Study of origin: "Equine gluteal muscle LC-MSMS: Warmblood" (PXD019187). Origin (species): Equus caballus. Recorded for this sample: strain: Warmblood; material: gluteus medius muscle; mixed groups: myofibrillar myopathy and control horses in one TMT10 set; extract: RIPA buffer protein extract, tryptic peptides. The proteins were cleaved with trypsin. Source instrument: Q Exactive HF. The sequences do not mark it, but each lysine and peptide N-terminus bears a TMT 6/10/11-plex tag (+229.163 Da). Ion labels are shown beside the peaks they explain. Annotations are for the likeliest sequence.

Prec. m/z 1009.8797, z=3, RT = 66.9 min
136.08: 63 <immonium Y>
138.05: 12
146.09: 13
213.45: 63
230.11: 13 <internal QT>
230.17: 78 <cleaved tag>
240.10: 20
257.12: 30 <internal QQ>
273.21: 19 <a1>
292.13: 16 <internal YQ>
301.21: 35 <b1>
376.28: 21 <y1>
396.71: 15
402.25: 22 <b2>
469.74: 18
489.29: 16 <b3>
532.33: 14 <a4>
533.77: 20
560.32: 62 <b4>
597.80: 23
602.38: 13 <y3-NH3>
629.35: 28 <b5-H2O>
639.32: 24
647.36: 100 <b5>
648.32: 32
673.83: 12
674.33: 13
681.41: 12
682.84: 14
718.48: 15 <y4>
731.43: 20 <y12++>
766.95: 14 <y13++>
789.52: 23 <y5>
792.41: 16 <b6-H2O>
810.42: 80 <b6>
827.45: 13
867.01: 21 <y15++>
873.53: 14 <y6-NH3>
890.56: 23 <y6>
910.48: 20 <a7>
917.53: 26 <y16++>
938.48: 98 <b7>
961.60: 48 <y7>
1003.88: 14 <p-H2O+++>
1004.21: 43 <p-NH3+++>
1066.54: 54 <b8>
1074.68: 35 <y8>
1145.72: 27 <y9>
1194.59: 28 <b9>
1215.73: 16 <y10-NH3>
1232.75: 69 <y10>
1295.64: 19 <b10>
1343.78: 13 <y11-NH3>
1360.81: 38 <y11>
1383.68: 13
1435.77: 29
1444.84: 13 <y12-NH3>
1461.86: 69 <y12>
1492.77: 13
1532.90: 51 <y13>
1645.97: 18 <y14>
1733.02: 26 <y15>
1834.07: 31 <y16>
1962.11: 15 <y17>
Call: ATSASYQQQTSLATQSALATAVSRK
P(correct): 99%
Other possibilities: none in contention
Chemical formula: C123[13C]8H221N35[15N]2O44
Calculated monoisotopic mass: 3026.6402 Da
Matched intensity: 81%
Cleavages seen: 22 of 24
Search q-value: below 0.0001
Source protein: Myomesin-1 (MYOM1, A0A9L0SLX0)
Location: 64-88
Measured neutral mass: 3026.617 Da